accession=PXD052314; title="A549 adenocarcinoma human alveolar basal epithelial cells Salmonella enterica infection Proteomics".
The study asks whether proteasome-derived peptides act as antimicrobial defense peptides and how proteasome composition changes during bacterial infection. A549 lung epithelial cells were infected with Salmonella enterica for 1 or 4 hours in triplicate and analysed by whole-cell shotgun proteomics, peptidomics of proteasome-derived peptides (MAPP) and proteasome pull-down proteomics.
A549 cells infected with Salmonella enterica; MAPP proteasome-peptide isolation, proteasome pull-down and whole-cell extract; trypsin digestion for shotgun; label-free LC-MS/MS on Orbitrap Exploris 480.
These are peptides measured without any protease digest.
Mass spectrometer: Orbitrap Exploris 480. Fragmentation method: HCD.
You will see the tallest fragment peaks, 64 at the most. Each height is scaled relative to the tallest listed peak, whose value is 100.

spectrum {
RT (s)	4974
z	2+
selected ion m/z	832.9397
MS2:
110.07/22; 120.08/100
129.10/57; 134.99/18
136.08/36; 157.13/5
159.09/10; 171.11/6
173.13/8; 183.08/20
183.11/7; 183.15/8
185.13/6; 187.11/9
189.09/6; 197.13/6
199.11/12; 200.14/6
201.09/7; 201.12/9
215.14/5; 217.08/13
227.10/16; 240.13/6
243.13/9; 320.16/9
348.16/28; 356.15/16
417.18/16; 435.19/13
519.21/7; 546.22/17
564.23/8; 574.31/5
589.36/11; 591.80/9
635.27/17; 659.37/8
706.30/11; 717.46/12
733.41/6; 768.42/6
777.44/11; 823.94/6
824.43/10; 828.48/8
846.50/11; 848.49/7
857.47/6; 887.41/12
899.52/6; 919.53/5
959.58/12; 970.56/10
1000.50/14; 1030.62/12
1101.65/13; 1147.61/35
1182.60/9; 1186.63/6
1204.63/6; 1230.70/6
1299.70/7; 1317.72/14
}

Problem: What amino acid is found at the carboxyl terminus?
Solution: The residue is leucine or isoleucine (L/I).

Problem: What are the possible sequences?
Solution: {"(ac)-SAFSEAALEKKLSEL": "secure"}

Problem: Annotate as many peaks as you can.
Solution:
mz,ion
120.08,immonium F
157.13,AL-CO internal
173.13,LS-CO internal
183.08,b2-H2O
183.11,LS-H2O internal
185.13,AL internal
189.09,SE-CO internal
201.09,b2
201.12,LS internal
217.08,SE internal
243.13,y2-H2O
320.16,a3
348.16,b3
417.18,b4-H2O
435.19,b4
546.22,b5-H2O
564.23,b5
589.36,y5
635.27,b6
659.37,b12 2+
706.30,b7
717.46,y6
768.42,y14 2+
823.94,precursor-H2O 2+
824.43,precursor-NH3 2+
828.48,y7-H2O
846.50,y7
959.58,y8
1030.62,y9
1101.65,y10
1186.63,b11-H2O
1204.63,b11
1230.70,y11
1299.70,b12-H2O
1317.72,b12